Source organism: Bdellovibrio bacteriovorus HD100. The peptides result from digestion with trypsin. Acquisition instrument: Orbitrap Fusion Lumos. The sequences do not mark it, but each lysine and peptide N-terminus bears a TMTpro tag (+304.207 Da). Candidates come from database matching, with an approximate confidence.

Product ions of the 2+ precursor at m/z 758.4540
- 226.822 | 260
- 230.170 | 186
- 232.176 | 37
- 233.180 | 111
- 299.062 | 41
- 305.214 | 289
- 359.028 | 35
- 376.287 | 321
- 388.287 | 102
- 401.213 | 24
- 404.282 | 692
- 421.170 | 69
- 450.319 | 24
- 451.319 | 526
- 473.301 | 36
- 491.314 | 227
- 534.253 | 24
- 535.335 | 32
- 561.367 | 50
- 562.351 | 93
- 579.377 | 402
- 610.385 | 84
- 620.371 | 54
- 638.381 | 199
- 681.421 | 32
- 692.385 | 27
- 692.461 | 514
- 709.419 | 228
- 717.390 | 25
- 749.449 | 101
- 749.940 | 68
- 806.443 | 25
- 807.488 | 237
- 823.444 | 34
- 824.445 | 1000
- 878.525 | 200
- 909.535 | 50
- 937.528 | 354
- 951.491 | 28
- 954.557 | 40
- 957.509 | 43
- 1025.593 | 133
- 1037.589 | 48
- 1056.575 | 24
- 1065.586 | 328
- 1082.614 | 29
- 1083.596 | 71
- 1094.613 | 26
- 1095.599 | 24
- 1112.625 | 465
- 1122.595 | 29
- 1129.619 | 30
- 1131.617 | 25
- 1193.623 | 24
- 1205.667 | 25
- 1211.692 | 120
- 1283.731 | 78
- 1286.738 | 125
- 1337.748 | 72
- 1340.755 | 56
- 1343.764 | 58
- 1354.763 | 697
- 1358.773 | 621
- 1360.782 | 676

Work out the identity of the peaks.
y1 451.319 | y2 579.377 | y3 692.461 | y4 807.488 | y5 878.525 | y6 1025.593 | y7 1112.625 | b1 404.282 | b2 491.314 | b3 638.381 | b4 709.419 | b5 824.445 | b6 937.528 | b7 1065.586 | y2-H2O 561.367 | y2-NH3 562.351 | y7-H2O 1094.613 | y7-NH3 1095.599 | b2-H2O 473.301 | b3-H2O 620.371 | a1 376.287 | a3 610.385 | a4 681.421 | a6 909.535 | a7 1037.589 | precursor-H2O^2 749.449 | precursor-NH3^2 749.940 | int(SFAD) 421.170 | cleaved tag 305.214

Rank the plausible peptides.
1. VSFADIQK (0.99)

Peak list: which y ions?
y1, y2, y3, y4, y5, y6 and y7.